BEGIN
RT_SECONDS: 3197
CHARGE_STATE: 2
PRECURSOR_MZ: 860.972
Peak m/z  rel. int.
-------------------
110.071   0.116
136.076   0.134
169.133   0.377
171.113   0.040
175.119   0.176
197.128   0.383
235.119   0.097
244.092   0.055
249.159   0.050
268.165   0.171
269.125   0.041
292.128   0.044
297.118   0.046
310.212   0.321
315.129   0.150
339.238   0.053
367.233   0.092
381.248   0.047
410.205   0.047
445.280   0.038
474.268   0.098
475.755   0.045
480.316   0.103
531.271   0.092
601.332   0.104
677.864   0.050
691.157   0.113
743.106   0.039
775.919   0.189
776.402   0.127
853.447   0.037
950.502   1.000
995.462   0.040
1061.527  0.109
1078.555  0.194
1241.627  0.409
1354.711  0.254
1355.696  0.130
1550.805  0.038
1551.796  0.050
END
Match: VAPVLYQPHLEALDR [0.99]
Modified residues: none | Calculated mass: 1719.9308 Da | Protein match: Extracellular serine/threonine protein kinase FAM20C (FAM20C, Q8IXL6) | Residues: 534-548 | Taxon: Homo sapiens | Precursor neutral mass: 1719.929 Da | Residues whose order the peaks leave open: V1-A2, H9-E11, A12-D14
Labelled peaks: 175.119 y1 +R, 474.268 y4 +ALD, 853.447 y7 +HLE, 950.502 y8 +P, 475.755 y8^2+, 1078.555 y9 +Q, 1241.627 y10 +Y, 1354.711 y11 +L, 677.864 y11^2+, 775.919 y13^2+ +PV, 171.113 b2 +VA, 268.165 b3 +P, 367.233 b4 +V, 480.316 b5 +L, 1061.527 y9-17, 531.271 y9-17^2+, 339.238 a4, 169.133 int. PV-28, 197.128 int. PV, 235.119 int. PH, 292.128 int. YQ, 310.212 int. PVL, 381.248 int. APVL, 601.332 int. PVLYQ, 110.071 imm. H, 136.076 imm. Y

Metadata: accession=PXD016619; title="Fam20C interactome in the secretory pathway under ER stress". Taxon: Homo sapiens. Experimental condition: strain: HepG2; material: cells; genotype: FLAG-tagged Fam20C overexpression; extract: anti-FLAG immunoprecipitation, in-gel digest. Digestion: trypsin. Which instrument and fragmentation? Q Exactive and HCD.